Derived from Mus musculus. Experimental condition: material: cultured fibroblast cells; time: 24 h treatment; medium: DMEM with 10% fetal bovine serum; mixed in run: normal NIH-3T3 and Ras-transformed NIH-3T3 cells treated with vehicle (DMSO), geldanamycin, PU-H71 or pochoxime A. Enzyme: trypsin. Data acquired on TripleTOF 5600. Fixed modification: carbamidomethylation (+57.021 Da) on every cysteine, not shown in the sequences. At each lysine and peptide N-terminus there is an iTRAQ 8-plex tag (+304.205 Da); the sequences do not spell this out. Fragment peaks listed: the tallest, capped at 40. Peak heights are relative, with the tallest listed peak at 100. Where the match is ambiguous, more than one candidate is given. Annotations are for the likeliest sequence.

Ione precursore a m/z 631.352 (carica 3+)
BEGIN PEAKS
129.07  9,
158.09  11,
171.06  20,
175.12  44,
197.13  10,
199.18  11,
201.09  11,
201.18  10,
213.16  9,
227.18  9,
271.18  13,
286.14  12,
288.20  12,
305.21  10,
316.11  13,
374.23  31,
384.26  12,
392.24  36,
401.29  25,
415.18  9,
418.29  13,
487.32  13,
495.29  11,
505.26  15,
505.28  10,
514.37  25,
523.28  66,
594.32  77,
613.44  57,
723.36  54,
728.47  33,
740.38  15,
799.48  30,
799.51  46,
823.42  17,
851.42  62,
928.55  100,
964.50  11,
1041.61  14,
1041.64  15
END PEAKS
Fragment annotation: 175.12 is y1 +R; 288.20 is y2 +L; 401.29 is y3 +L; 514.37 is y4 +I; 613.44 is y5 +V; 728.47 is y6 +D; 799.51 is y7 +A; 928.55 is y8 +E; 1041.64 is y9 +I; 392.24 is b1 +S; 523.28 is b2 +M; 594.32 is b3 +A; 723.36 is b4 +E; 851.42 is b5 +Q; 964.50 is b6 +I; 158.09 is y1-NH3; 271.18 is y2-NH3; 384.26 is y3-NH3; 495.29 is a2; 823.42 is a5; 199.18 is internal IL-CO; 201.09 is internal AE; 213.16 is internal VI; 227.18 is internal IL; 286.14 is internal ADV; 316.11 is internal EAD; 415.18 is internal EADV; 305.21 is cleaved tag
Sequence: SMAEQIEADVILLR
Assignment confidence: 99%
Theoretical neutral mass: 1891.0392 Da
Explained intensity: 81%
Bond coverage: 13 of 13
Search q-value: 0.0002
Protein match: GTP-binding protein 1 (Gtpbp1, O08582)
Observed mass: 1891.034 Da
Order not fixed by the main ion series: none